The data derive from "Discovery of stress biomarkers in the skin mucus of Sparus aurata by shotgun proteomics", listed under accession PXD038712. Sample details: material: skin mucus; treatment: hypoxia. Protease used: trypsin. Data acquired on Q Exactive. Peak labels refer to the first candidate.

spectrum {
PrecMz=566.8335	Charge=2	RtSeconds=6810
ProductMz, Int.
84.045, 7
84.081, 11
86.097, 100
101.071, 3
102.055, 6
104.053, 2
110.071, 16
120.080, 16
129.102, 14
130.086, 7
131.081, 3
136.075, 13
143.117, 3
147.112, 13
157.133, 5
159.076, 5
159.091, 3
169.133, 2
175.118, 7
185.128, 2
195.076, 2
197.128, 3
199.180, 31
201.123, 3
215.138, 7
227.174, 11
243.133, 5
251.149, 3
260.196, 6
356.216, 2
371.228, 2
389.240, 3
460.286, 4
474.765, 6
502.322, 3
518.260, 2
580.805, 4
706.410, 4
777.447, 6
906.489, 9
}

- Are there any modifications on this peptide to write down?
  No modifications to list.

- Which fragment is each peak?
    147.112 y1 +K
  260.196 y2 +L
  389.240 y3 +E
  502.322 y4 +I
  706.410 y6 +GF
  777.447 y7 +A
  906.489 y8 +E
  227.174 b2 +LL
  356.216 b3 +E
  129.102 y1-H2O
  130.086 y1-NH3
  371.228 y3-H2O
  199.180 a2
  215.138 int LE-CO
  243.133 int LE
  84.045 immonium E-H2O
  84.081 immonium K-NH3
  86.097 immonium L/I
  102.055 immonium E
  120.080 immonium F

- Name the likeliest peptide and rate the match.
  LLEAGFIELK (prob. 99%)

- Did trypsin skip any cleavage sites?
  Missed sites: 0.